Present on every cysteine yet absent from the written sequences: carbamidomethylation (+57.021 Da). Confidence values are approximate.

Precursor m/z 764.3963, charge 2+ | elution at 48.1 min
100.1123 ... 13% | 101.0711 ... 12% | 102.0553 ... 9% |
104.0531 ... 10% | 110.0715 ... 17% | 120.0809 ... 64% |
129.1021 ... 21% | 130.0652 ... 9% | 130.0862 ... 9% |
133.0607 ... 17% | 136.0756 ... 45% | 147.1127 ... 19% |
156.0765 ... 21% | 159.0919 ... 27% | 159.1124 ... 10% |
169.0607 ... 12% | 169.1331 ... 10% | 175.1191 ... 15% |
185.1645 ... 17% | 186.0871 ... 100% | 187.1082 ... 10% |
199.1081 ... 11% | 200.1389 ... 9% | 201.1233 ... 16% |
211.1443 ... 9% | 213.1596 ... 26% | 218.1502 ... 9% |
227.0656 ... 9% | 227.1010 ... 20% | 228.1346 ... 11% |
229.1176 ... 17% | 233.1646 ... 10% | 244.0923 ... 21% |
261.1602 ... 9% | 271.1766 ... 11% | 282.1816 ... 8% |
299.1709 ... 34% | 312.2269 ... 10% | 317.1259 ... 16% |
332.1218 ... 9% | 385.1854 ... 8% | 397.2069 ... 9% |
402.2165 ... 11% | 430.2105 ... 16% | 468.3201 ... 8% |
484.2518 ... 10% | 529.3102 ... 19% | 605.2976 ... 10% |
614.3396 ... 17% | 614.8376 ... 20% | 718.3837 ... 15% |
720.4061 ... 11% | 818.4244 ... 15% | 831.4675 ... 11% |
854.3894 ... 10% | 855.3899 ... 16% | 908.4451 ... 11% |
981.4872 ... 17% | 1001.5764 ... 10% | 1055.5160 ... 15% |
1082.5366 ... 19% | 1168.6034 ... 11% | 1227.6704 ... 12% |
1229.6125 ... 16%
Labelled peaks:
147.11  y1
218.15  y2
818.42  y8
981.49  y9
1229.61  y11
186.09  b2
299.17  b3
129.10  y1-H2O
130.09  y1-NH3
200.14  y2-H2O
201.12  y2-NH3
169.06  b2-NH3
271.18  a3
120.08  imm(F)
136.08  imm(Y)
First choice: ANIFTYSGDLDLAK (0.90)
Calculated monoisotopic mass: 1526.7617 Da; Mass error: +10.7 ppm; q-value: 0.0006

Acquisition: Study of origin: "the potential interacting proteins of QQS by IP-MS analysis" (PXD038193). The sample analysed here came from Arabidopsis thaliana. Conditions of this sample: material: anthers; time: flower stage 12-15; genotype: wild type; extract: anti-FLAG immunoprecipitation. The peptides come from proteins digested with trypsin. Instrument: LTQ (fragmentation by HCD).